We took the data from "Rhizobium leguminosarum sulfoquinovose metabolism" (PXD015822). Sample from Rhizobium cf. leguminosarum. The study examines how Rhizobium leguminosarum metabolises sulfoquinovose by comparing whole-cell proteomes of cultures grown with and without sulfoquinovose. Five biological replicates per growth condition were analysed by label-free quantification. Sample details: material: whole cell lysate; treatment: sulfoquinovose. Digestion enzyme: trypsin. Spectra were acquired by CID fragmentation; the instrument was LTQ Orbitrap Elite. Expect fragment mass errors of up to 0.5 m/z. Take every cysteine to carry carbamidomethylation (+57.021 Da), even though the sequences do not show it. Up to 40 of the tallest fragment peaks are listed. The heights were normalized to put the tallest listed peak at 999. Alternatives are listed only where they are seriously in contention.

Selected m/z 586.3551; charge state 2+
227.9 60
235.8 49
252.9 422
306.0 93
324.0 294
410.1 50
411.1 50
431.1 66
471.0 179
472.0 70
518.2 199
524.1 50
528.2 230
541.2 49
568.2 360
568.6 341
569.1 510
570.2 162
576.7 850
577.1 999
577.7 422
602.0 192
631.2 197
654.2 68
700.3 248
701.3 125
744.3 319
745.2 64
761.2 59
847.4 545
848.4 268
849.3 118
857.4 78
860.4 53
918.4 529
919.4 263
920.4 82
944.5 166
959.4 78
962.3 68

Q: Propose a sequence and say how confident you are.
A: INSILLSVNAK
Assignment confidence: firm, 99%

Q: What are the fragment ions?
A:
m/z 227.9: b2
m/z 410.1: b4-H2O
m/z 411.1: b4-NH3
m/z 431.1: y4
m/z 518.2: y5
m/z 524.1: b5-NH3
m/z 541.2: b5
m/z 577.1: prec-H2O++
m/z 631.2: y6
m/z 654.2: b6
m/z 744.3: y7
m/z 745.2: y7 isotope
m/z 857.4: y8
m/z 944.5: y9

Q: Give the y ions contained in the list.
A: y4, y5, y6, y7, y8 and y9.